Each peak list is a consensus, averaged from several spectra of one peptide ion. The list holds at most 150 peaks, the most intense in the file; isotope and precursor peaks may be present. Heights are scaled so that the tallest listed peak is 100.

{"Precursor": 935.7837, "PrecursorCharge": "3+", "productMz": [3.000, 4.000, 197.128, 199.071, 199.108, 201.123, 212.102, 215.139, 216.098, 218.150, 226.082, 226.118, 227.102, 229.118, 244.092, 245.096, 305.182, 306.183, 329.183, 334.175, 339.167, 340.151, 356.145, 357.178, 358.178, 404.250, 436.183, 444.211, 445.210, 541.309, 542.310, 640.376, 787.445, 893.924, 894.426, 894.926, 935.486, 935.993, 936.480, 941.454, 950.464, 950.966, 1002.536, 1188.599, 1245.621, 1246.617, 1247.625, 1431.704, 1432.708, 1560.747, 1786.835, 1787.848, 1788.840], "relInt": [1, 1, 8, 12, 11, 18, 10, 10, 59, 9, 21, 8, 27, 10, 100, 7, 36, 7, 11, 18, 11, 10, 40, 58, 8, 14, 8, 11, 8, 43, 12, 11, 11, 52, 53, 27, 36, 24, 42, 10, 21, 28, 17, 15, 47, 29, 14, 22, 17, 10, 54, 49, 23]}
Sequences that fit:
1. NELSQ(+0.98)YGILPEEWGGESQFVHVSAK, probability 98%
PTMs: deamidation on Q5
Intensity explained: 77%
From protein: Translation initiation factor IF-2 (infB, P0A705)
Protein positions: 512-536
Peak annotations:
- y2, 218.150
- y3, 305.182
- y4, 404.250
- y5, 541.309
- y6, 640.376
- y7, 787.445
- y9, 1002.536
- y11, 1188.599
- y13, 1431.704
- y16, 1786.835
- y16++, 893.924
- y17++, 950.464
- b2, 244.092
- b3, 357.178
- b4, 444.211
- y2-NH3, 201.123
- y17-H2O++, 941.454
- b2-H2O, 226.082
- b3-H2O, 339.167
- b3-NH3, 340.151
- a2, 216.098
- a3, 329.183
- PE-CO internal, 199.108
- PE internal, 227.102
- YGI internal, 334.175
- PEE internal, 356.145
- b2 isotope, 245.096
- y3 isotope, 306.183
- b3 isotope, 358.178
- y5 isotope, 542.310
- y16++ isotope, 894.426
- y16++ 2nd isotope, 894.926
- y17++ isotope, 950.966
- y13 isotope, 1432.708
- y16 isotope, 1787.848
- y16 2nd isotope, 1788.840

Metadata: Species of origin: Escherichia coli. Ions fragmented via HCD.